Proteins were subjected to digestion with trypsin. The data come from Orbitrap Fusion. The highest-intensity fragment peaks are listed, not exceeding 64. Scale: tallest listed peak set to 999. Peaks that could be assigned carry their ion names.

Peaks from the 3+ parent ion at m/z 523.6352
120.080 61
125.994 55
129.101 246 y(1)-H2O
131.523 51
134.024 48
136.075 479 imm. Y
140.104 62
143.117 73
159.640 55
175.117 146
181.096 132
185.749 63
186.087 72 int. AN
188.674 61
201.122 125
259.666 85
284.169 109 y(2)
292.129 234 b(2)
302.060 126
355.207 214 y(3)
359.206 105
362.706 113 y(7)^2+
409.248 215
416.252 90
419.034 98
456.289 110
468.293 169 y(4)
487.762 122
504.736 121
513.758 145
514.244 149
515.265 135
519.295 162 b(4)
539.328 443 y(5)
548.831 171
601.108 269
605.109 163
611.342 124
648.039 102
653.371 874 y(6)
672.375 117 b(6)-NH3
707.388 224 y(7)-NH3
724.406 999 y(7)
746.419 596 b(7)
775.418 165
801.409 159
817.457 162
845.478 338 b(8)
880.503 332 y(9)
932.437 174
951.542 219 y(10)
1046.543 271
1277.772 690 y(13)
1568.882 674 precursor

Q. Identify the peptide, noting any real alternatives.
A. YQKVVAGVANALAHK [confident, 99%]